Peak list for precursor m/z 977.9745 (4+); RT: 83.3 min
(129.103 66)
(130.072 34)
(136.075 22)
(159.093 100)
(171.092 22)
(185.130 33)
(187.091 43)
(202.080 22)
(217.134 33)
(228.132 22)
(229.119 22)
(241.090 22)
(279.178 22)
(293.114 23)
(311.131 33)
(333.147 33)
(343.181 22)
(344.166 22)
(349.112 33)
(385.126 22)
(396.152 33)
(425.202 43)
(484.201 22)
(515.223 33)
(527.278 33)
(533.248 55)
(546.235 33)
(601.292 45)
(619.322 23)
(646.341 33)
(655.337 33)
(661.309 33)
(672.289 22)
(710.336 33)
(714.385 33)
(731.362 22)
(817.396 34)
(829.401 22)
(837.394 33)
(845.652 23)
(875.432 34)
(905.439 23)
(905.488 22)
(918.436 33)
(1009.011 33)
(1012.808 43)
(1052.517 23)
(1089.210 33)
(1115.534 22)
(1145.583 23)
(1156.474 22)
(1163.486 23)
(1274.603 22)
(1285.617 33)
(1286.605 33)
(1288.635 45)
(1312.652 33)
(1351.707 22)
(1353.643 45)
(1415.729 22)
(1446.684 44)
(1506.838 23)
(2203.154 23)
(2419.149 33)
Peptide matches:
1. LAM(+15.99)NSIINGSWGTEESVSDNPFKKGEAFEM(+15.99)FTVIK 90%
Modifications: oxidation on M3 and oxidation on M30
Molecular formula: C173H266N42O57S2
Calculated monoisotopic mass: 3907.8648 Da
Precursor mass error: +1.0 ppm
Backbone bonds with an ion: 12 of 34
Protein: Uncharacterized protein lgals4 isoform X3 (lgals4, A0A9R0BDJ3)
Species: Cyprinus carpio
Neutral mass: 3907.869 Da
Stretches of unproven order: L1-A2, M3-S5, I6-N8, G9-S10, G12-T13, D19-K23, K24-K35
Peaks accounted for: imm. W at 159.093, y1-H2O at 129.103, b5 at 533.248, y24²⁺ at 1353.643, y25²⁺ at 1446.684, y27³⁺ at 1012.808, b2 at 185.130, b5-H2O at 515.223, y17²⁺ at 1009.011, y21 at 2419.149, y18²⁺ at 1052.517, y20²⁺ at 1145.583, y19 at 2203.154, y22²⁺ at 1274.603, y12 at 1415.729

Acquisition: Derived from Cyprinus carpio. The sample: material: skin mucus; treatment: Ichthyophthirius multifiliis exposure by cohabitation; time: 1 day post-exposure; group: exposed 1 day. Digested with trypsin. MS/MS acquired on TripleTOF 5600.